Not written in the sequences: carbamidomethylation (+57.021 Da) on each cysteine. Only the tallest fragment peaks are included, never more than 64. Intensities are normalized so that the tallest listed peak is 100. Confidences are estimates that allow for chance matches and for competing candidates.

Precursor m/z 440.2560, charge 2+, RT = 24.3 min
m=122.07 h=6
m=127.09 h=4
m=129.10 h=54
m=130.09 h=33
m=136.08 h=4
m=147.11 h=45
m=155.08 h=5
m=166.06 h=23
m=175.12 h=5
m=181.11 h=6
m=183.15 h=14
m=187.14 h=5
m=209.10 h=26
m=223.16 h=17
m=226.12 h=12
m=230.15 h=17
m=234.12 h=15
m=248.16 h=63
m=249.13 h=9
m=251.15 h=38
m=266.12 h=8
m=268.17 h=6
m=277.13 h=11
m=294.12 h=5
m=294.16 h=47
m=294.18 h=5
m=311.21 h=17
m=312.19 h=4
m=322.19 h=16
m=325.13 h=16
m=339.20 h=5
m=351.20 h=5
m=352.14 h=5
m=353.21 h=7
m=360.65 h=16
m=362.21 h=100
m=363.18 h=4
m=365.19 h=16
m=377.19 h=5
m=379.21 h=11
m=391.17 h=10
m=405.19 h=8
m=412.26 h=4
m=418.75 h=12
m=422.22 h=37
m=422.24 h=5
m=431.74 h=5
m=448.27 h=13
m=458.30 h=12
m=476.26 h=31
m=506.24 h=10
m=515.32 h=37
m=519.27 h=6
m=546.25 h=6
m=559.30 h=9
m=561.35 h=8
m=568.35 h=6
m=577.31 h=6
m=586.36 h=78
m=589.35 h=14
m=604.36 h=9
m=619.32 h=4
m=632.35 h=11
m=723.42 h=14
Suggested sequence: (carb)-IHAGPITK 99%
Formula: C39H66N12O11 | Error: +0.1 ppm | Matched intensity: 63% | Species: Homo sapiens | Residues the ladder does not order: none
Annotation:
127.09 → int(GP-CO)
129.10 → a1
130.09 → y1-NH3
147.11 → y1
155.08 → int(GP)
181.11 → int(HA-CO)
209.10 → int(HA)
226.12 → int(AGP)
230.15 → y2-H2O
248.16 → y2
266.12 → int(HAG)
268.17 → int(GPI)
294.16 → b2
312.19 → int(PIT)
339.20 → int(AGPI)
353.21 → y7-H2O^2+
362.21 → y7^2+
363.18 → int(HAGP)
365.19 → b3
422.22 → b4
431.74 → prec-NH3^2+
458.30 → y4
515.32 → y5
519.27 → b5
568.35 → y6-H2O
586.36 → y6
604.36 → a6
632.35 → b6
723.42 → y7

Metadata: Sample: Homo sapiens. Sample details: clinical group: histologically normal; time: adult; material: CD4+ T cells; extract: basic reversed-phase peptide fractionation; method: basic reversed-phase fractionation, LTQ Orbitrap Elite; fraction: 01. Digestion protease: trypsin. These are HCD spectra.